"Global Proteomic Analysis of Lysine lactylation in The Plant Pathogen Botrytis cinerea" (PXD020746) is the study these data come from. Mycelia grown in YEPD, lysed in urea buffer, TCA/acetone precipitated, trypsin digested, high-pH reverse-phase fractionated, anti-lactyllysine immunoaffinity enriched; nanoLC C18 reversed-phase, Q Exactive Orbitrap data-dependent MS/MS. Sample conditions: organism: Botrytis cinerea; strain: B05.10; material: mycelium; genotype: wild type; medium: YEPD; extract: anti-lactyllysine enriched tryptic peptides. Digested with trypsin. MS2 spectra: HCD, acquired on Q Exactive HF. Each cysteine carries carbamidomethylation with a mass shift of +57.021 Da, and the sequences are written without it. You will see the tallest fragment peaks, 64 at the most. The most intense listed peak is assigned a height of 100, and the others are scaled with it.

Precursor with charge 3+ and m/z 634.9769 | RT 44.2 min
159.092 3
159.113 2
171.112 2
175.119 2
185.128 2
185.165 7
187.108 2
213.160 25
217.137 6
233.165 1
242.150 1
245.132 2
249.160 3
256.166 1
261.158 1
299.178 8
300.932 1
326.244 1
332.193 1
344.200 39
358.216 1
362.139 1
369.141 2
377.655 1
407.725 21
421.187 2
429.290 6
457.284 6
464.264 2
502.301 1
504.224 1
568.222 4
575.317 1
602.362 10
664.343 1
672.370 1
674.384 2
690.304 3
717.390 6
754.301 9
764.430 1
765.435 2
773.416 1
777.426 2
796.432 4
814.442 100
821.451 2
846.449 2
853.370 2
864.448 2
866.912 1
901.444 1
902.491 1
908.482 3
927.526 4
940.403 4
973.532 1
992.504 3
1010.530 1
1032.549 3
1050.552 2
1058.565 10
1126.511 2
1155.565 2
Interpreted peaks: 261.158 y(2), 421.187 y(3), 568.222 y(4), 754.301 y(5), 377.655 y(5)(2+), 853.370 y(6), 940.403 y(7), 1126.511 y(9), 866.912 y(14)(2+), 171.112 b(2), 664.343 b(6), 777.426 b(7), 1050.552 b(10), 575.317 b(11)(2+), 504.224 y(4)-64, 690.304 y(5)-64, 369.141 y(5)-17(2+), 846.449 b(8)-18, 1032.549 b(10)-18, 159.092 imm W
Candidates: {"GLIQDHISVSVWM(+15.99)CNK": 0.90}
Modifications: oxidation on M13; Chemical formula: C82H131N23O25S2; Calculated mass: 1901.9128 Da; Intensity explained: 14%; Cleavages seen: 9 of 15; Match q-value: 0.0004; Precursor neutral mass: 1901.909 Da; Stretches of unproven order: G1-L2, I3-H6, S8-V9, N15-K16